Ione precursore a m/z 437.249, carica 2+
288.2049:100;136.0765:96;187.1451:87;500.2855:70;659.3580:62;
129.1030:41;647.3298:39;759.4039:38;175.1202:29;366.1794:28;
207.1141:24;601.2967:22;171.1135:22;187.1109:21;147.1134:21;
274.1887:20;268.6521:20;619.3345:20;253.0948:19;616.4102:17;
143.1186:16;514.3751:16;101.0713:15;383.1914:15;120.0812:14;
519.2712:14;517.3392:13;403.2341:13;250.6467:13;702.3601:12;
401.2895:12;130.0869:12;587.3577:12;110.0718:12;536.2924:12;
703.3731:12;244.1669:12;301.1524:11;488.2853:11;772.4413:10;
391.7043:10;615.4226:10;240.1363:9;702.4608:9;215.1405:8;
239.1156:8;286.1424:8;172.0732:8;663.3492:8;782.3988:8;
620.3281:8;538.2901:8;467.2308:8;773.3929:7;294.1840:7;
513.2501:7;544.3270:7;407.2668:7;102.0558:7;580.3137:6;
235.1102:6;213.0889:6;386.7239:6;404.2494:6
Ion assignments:
- imm(H), 110.0718
- imm(F), 120.0812
- y_1-18, 129.1030
- y_1-17, 130.0869
- y_1, 147.1134
- a_2, 187.1451
- b_2, 215.1405
- y_2, 294.1840
- int IDH, 366.1794
- y_6(2+), 386.7239
- y_3, 407.2668
- b_4, 467.2308
- int DHLF, 513.2501
- y_4, 544.3270
- b_5, 580.3137
- y_5, 659.3580
- y_6, 772.4413
Top hit: TIDHLFK
Estimated confidence: confident, 99%
Theoretical neutral mass: 872.4756 Da
Explained intensity: 28%
Backbone bonds with an ion: 6 of 6
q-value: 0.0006
Measured neutral mass: 872.483 Da
Residues whose order the peaks leave open: none
Further peaks fit a co-eluting peptide: SFRQQYPDLR, 3+, precursor 437.23. Ions: y_1 175.1202, b_2 235.1102, y_2 288.2049, y_3 403.2341, y_4 500.2855, b_4 519.2712, b_5 647.3298, y_5 663.3492

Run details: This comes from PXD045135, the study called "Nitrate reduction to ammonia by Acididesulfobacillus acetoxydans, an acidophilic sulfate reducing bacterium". The specimen is from Acididesulfobacillus acetoxydans. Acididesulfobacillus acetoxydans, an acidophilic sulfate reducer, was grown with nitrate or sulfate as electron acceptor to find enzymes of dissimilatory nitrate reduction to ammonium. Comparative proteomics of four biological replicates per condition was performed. Sample details: strain: DSM 29876; material: cells; medium: anoxic basal medium with glycerol and yeast extract; time: mid-exponential phase; treatment: nitrate as electron acceptor (20 mM nitrate). Protein digestion was performed with trypsin. Fragmentation: HCD; instrument: Orbitrap Exploris 480.